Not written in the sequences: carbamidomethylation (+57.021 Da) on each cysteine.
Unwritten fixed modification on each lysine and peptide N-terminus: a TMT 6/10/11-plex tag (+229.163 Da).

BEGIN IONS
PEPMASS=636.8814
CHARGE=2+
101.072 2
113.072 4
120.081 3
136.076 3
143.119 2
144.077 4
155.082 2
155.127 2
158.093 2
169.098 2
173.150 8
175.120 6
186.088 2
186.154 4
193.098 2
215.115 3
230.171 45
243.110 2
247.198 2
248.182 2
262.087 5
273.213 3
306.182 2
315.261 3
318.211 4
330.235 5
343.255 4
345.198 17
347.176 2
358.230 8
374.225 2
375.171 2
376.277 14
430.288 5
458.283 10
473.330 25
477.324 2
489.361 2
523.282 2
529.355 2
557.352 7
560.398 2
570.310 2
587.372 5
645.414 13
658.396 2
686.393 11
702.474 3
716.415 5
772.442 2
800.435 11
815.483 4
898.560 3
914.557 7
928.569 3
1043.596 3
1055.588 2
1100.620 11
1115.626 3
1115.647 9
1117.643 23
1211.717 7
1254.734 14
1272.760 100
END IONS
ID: DIVENPK, 99%
Elemental formula: C51[13C]8H99N11[15N]2O17
Bonds covered: 6 of 6
Protein: Lipoprotein (H16_A0813, Q0KDG1)
Organism: Cupriavidus necator
Precursor neutral mass: 1271.748 Da
Peak labels:
230.171,intact tag
345.198,b1
376.277,y1
430.288,a2
458.283,b2
473.330,y2
529.355,a3
557.352,b3
587.372,y3
658.396,a4
686.393,b4
716.415,y4
772.442,a5
800.435,b5
815.483,y5
928.569,y6
1272.760,prec

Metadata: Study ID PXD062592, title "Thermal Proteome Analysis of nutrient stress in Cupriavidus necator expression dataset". The biological source of the sample is Cupriavidus necator H16. Sample conditions: strain: H16; material: cells. Protein digestion was performed with trypsin. Mass spectrometer used: Q Exactive. Peaks come from MaxQuant's processed lists, in which most multiply charged fragments are given as 1+.